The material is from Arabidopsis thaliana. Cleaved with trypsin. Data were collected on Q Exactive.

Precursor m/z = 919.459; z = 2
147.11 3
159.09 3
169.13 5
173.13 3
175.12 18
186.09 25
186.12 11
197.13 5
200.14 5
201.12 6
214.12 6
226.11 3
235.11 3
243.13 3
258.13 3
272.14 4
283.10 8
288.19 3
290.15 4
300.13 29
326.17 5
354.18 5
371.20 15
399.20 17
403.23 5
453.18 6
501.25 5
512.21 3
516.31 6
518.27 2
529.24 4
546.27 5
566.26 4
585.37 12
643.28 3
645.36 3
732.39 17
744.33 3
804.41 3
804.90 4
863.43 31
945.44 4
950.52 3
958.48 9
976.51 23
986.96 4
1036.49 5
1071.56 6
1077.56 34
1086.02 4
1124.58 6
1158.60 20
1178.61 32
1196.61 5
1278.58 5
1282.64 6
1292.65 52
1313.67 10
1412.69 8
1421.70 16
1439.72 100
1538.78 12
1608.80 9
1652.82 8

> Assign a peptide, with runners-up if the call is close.
1. GQNVFNTTIMSEIIDR, near certain, 99%

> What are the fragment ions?
175.12 → y1
290.15 → y2
403.23 → y3
516.31 → y4
645.36 → y5
732.39 → y6
863.43 → y7
976.51 → y8
1077.56 → y9
1178.61 → y10
1292.65 → y11
1439.72 → y12
1538.78 → y13
1652.82 → y14
186.09 → b2
300.13 → b3
399.20 → b4
546.27 → b5
1421.70 → y12-H2O
283.10 → b3-NH3
529.24 → b5-NH3
643.28 → b6-NH3
744.33 → b7-NH3
371.20 → a4
518.27 → a5
186.12 → int NV-CO
214.12 → int NV
243.13 → int EI